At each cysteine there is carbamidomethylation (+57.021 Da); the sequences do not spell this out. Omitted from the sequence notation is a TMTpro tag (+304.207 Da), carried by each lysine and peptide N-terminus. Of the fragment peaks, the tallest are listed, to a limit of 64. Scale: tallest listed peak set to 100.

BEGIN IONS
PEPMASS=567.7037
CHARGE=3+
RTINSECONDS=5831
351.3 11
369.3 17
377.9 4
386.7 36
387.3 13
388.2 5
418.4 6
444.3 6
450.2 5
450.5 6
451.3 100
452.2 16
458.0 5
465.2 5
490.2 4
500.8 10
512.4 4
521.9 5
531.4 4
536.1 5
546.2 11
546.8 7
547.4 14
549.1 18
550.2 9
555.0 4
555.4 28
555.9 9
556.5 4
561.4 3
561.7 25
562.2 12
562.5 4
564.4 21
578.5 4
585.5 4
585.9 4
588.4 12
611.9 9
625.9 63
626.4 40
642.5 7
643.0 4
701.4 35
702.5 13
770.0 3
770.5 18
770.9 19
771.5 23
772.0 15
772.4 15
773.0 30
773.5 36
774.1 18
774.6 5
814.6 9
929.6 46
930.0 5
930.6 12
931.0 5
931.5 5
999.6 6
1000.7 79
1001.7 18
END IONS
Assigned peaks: 451.3: y_1+ +K, 564.4: y_2+ +L, 701.4: y_3+ +H, 386.7: y_4++ +A, 444.3: y_5++ +D, 585.9: y_8++ +GLL, 642.5: y_9++ +L, 418.4: b_1+ +I, 531.4: b_2+ +L, 588.4: b_3+ +G, 814.6: b_5+ +LL, 929.6: b_6+ +D, 625.9: b_9++ +AHL, 547.4: y_2-NH3+, 351.3: y_3++ or b_4++, 500.8: y_6++ or b_7++, 1000.7: y_6+ or b_7+, 561.7: precursor-H2O+++, 452.2: y_1+ 13C, 702.5: y_3+ 13C
Top hit: ILGLLDAHLK (confidence 99%)
Modifications: only the fixed ones
Molecular formula: C67[13C]14H139N15[15N]4O19
Share of listed intensity explained: 52%
Cleavages seen: 8 of 9
Neutral mass: 1700.089 Da

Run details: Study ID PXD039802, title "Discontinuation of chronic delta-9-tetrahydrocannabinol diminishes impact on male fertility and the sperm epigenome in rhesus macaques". The sample was sourced from Macaca mulatta. The sample: run type: fraction series; material: seminal fluid; mixed conditions: pre-THC, moderate THC, heavy THC and post-discontinuation samples plus pooled reference. The protein sample was treated with trypsin for digestion. The spectra were recorded on Orbitrap Fusion. Low-resolution MS/MS; allow 0.5 m/z on fragment masses.